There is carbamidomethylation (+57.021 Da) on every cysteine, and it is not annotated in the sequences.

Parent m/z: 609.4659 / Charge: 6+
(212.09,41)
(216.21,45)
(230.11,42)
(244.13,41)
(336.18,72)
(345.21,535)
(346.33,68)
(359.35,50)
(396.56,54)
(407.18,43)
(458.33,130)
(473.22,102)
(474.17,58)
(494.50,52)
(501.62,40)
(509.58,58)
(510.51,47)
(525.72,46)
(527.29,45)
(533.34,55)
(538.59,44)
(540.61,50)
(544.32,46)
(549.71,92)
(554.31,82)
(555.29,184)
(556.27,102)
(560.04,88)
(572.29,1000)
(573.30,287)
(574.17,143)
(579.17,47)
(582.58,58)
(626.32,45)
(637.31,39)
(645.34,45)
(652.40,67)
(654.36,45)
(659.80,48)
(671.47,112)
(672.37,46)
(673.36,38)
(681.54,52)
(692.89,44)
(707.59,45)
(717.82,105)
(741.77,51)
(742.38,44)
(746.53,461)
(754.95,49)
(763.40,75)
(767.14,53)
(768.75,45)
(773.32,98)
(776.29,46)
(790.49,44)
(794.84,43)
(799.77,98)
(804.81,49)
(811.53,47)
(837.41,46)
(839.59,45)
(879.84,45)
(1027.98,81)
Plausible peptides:
#1 DNENVVNEYSSHLEKHQLYIHETVNSNIPTK | fairly high
Molecular formula: C158H243N45O55
Matched intensity: 41%
Bond coverage: 7 of 30
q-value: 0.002
Observed mass: 3650.752 Da
Residues whose order the peaks leave open: D1-N2, E3-N4, N7-L13, E14-V24, N25-N27, P29-K31
Interpreted peaks: 212.09 (b2-H2O), 230.11 (b2), 345.21 (y3), 458.33 (y4), 473.22 (b4), 554.31 (b5-H2O or y5-H2O), 555.29 (b5-NH3 or y5-NH3), 572.29 (b5 or y5), 671.47 (b6), 672.37 (b6 isotope), 717.82 (y18+++), 773.32 (y7)

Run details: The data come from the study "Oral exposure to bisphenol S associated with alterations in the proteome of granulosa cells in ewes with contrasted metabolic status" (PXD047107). Material from Ovis aries was analysed. Experimental condition: strain: Ile-de-France; material: granulosa cells from preovulatory follicles; fraction: gel band 2. The proteins had been digested by trypsin. Acquisition instrument: LTQ Orbitrap Velos. Fragments were measured at unit resolution, so match them within 0.5 m/z.